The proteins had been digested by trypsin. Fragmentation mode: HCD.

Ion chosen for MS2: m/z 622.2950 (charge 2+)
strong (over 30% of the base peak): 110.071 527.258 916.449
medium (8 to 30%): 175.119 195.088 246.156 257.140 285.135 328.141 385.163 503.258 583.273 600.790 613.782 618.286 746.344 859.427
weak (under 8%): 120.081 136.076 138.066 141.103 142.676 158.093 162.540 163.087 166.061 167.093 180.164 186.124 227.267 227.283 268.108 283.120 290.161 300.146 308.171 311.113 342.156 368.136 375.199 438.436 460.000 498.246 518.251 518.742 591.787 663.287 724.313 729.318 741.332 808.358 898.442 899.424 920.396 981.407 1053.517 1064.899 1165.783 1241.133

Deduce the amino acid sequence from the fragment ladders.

Precursor record: m/z 622.2950 | charge 2+ | neutral mass 1242.575 Da.

y fragments, read from the C-terminus, starting with one water and one proton (19.018):
y1 175.119: +156.101 = R
y2 246.156: +71.037 = A
y3 375.199: +129.043 = E
y4 503.258: +128.059 = Q
y5 618.286: +115.028 = D
y6 746.344: +128.058 = Q
y7 859.427: +113.083 = L/I
y8 916.449: +57.022 = G
y9 1053.517: +137.068 = H
Beyond the last y ion, up to the whole peptide (MH+): 190.07 = F with the terminal +43.01

Series: b; read from: N-terminus; start: a proton (1.007):
b? 328.141: +327.134 = a gap of unknown composition
b? 385.163: +57.022 = G
b? 498.246: +113.083 = L/I
b? 741.332: +243.086 = a mass that would fit D + Q, or E + N, or G + W

[Carbamyl]-FHGLQDQEAR is the matched peptide, and its calculated mass is 1242.574 Da. The masses do not tell L from I, so that choice is not read from the ladders.

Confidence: probable
Marked peaks: 916.45 = y8 | 110.07 = imm(H) | 527.26 = y9(2+) | 859.43 = y7 | 503.26 = y4 | 328.14 = b2 | 246.16 = y2 | 746.34 = y6 | 175.12 = y1 | 195.09 = internal HG | 618.29 = y5 | 385.16 = b3 | 613.78 = parent-17(2+) | 120.08 = imm(F) | 729.32 = y6-17 | 518.25 = y9-18(2+) | 1053.52 = y9 | 899.42 = y8-17 | 498.25 = b4 | 375.20 = y3 | 163.09 = a1 | 308.17 = internal HGL | 741.33 = b6 | 167.09 = internal HG-28 | 158.09 = y1-17 | 300.15 = a2 | 898.44 = y8-18 | 981.41 = b8-17 | 518.74 = y9-17(2+)